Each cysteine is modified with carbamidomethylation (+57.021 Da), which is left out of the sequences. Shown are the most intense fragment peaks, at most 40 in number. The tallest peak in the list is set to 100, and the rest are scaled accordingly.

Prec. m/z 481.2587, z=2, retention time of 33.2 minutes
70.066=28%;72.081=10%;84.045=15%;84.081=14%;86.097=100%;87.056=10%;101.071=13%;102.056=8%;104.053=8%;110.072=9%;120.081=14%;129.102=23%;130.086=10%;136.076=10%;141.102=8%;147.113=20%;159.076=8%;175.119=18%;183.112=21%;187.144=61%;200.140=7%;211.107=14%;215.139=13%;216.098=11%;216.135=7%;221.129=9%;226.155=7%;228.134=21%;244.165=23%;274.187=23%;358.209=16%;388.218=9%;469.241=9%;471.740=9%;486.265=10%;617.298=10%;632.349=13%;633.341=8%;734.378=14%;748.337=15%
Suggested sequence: LNTFQNPK - very strong
Modifications: none
Theoretical neutral mass: 960.5029 Da
Mass error: -0.0 ppm
Cleavages seen: 6 of 7
Organism: Mus musculus
Order not fixed by the main ion series: L1-N2
Assigned peaks: imm(L/I) (86.10); imm(P) (70.07); y1-H2O (129.10); y2 (244.17); b2 (228.13); y1 (147.11); y3 (358.21); imm(Q-NH3) (84.05); y6 (734.38); b2-NH3 (211.11); imm(K-NH3) (84.08); imm(F) (120.08); imm(Q) (101.07); internal-NT (216.10); y4 (486.27); imm(N) (87.06); y1-NH3 (130.09); y4-NH3 (469.24); y5 (633.34); y2-H2O (226.16); a2 (200.14)

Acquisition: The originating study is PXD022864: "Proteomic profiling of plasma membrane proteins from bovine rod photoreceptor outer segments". Species in the dataset: Bos taurus and Mus musculus. Sample details: material: retina serial section; section number: 1. Digested with trypsin. Mass spectrometer Q Exactive HF, fragmentation HCD.